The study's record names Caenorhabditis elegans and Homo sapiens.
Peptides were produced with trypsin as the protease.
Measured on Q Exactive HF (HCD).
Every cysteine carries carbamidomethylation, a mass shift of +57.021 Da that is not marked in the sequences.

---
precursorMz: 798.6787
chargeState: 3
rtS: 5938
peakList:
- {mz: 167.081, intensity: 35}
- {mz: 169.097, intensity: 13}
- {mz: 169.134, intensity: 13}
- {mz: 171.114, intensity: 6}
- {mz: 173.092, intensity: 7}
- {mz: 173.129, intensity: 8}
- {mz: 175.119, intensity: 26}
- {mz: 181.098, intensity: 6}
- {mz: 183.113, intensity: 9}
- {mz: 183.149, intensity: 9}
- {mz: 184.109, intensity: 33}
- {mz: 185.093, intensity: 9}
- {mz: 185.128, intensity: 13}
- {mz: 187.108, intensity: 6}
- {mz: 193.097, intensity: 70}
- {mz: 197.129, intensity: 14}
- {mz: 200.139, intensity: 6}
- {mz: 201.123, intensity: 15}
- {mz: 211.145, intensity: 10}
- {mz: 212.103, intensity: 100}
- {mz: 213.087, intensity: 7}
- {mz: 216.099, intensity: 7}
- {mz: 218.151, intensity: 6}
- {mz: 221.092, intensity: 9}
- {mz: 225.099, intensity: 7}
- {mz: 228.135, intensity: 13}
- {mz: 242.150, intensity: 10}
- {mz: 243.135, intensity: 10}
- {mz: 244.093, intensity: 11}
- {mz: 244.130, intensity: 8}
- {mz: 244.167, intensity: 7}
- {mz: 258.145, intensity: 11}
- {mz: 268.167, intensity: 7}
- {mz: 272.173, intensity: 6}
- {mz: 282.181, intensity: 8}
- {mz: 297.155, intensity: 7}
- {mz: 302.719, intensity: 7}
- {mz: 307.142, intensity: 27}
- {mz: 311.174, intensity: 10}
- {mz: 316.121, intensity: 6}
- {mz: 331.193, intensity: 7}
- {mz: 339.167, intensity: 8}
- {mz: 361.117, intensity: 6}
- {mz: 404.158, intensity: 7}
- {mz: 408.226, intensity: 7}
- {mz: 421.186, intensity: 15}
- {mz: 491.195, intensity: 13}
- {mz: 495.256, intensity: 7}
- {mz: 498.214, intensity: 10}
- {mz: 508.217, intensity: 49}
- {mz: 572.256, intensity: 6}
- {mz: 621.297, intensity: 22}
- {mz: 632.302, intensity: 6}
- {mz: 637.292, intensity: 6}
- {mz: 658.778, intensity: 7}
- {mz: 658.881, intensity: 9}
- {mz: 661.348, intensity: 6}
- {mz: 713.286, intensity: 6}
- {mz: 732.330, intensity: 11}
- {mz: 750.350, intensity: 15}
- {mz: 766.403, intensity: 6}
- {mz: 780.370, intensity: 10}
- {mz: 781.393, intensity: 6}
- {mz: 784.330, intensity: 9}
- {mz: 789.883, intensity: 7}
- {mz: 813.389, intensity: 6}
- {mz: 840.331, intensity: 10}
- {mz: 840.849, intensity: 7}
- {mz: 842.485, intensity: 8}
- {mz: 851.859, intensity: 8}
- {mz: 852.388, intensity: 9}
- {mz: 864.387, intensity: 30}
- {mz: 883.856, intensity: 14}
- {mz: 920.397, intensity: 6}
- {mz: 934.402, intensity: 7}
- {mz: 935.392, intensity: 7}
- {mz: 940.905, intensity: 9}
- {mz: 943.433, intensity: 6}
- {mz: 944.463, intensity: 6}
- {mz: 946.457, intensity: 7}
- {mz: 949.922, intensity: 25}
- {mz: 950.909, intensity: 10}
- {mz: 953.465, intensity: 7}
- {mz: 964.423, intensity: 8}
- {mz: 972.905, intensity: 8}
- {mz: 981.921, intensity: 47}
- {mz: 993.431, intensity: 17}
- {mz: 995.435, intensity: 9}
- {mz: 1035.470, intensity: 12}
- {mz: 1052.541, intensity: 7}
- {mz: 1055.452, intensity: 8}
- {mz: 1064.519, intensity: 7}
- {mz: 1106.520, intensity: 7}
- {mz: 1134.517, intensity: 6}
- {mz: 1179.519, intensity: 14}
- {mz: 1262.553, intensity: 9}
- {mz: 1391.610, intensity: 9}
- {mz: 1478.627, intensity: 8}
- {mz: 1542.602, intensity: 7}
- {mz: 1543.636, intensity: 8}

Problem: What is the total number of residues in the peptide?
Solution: It contains 20 residues.

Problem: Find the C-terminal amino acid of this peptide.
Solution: Lysine, K.

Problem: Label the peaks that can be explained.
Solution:
m/z 193.097: a2+
m/z 508.217: y4+
m/z 981.921: y16++
m/z 864.387: y7+
m/z 307.142: y2+
m/z 949.922: y16-CH4SO++
m/z 621.297: y5+
m/z 993.431: y8+
m/z 421.186: y3+
m/z 750.350: y6+
m/z 1179.519: y9+
m/z 883.856: y14++
m/z 491.195: y4-NH3+
m/z 732.330: y6-H2O+
m/z 840.331: y13++
m/z 221.092: b2+
m/z 852.388: b8+
m/z 972.905: y16-H2O++
m/z 851.859: y14-CH4SO++
m/z 1478.627: y12-CH4SO+
m/z 404.158: y3-NH3+
m/z 1542.602: y12+
m/z 408.226: int PNPV
m/z 935.392: b16-NH3++
m/z 495.256: int PNPVS
m/z 637.292: int PVSHSE

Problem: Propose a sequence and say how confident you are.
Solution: GYPNPVSHSEM[+15.9949]WENELSNCK
How sure: 0.99

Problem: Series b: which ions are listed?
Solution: b2 and b8.

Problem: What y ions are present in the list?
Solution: y2, y3, y4, y5, y6, y7, y8, y9, y12, y13, y14 and y16.

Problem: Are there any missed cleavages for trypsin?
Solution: Zero missed sites.